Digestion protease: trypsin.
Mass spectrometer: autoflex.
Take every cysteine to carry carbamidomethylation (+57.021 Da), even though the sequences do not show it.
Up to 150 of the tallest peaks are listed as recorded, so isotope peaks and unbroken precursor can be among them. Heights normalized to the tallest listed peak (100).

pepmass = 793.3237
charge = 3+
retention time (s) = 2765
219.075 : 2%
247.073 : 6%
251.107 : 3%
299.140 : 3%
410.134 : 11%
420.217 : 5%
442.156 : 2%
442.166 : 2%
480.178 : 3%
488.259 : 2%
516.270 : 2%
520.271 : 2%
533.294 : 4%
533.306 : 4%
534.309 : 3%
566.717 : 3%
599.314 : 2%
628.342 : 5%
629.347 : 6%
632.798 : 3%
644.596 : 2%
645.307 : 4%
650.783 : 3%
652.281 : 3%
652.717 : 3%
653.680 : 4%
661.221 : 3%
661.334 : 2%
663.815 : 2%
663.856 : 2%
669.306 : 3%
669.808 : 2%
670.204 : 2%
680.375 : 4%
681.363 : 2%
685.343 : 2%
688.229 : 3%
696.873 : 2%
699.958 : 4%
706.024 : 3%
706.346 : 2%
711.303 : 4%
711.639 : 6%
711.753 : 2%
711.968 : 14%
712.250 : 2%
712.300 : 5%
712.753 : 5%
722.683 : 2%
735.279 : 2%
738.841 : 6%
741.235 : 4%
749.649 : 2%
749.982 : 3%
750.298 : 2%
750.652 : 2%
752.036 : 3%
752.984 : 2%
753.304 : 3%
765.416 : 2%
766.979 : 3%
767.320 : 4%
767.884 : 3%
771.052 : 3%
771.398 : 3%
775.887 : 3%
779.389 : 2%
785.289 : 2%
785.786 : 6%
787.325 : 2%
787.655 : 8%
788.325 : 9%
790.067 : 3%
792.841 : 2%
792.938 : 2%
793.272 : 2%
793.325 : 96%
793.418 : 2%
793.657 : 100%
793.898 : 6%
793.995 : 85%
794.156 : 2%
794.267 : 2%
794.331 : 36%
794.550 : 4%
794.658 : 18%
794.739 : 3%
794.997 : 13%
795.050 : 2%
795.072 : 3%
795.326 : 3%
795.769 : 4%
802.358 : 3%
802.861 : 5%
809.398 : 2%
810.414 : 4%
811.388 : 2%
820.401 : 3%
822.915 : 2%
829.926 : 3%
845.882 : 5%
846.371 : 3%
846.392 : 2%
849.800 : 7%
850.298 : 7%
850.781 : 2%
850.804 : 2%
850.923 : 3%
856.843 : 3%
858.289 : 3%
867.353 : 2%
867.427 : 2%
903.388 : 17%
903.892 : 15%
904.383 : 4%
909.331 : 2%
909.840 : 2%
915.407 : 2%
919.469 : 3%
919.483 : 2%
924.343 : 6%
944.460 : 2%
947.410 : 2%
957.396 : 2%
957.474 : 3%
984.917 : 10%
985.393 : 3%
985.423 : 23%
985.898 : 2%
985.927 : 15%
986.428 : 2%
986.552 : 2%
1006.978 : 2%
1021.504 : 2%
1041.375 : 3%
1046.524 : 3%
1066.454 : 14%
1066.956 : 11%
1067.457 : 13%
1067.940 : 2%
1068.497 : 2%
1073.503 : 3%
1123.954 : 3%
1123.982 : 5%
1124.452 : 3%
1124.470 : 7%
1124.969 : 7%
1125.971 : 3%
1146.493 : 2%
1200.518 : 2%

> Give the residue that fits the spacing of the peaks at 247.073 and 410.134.
The step is 163.061; tyrosine (Y) has residue mass 163.063 and matches it.

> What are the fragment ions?
* 420.22 = y4
* 533.31 = y5
* 680.38 = y6
* 809.40 = y7
* 669.31 = y11 2+
* 802.36 = y13 2+
* 845.88 = y14 2+
* 903.39 = y15 2+
* 984.92 = y16 2+
* 1066.45 = y17 2+
* 711.30 = y17 3+
* 1123.95 = y18 2+
* 749.65 = y18 3+
* 247.07 = b2
* 410.13 = b3
* 688.23 = b5
* 1041.38 = b8
* 711.75 = b11 2+
* 785.29 = b12 2+
* 849.80 = b13 2+
* 516.27 = y5-NH3
* 670.20 = b5-H2O
* 787.33 = prec-H2O 3+
* 787.66 = prec-NH3 3+
* 793.33 = prec 3+
* 534.31 = y5 13C
* 669.81 = y11 2+ 13C
* 711.64 = y17 3+ 13C
* 711.97 = y17 3+ 13C2
* 712.25 = b11 2+ 13C
* 712.30 = y17 3+ 13C3
* 749.98 = y18 3+ 13C
* 793.66 = prec 3+ 13C
* 794.00 = prec 3+ 13C2
* 794.33 = prec 3+ 13C3
* 802.86 = y13 2+ 13C
* 846.39 = y14 2+ 13C
* 850.30 = b13 2+ 13C
* 850.80 = b13 2+ 13C2
* 903.89 = y15 2+ 13C
* 985.42 = y16 2+ 13C
* 985.93 = y16 2+ 13C2
* 986.43 = y16 2+ 13C3
* 1066.96 = y17 2+ 13C
* 1067.46 = y17 2+ 13C2
* 1124.45 = y18 2+ 13C

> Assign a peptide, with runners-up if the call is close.
MDYYDSEHHEDFEFISGTR - 99%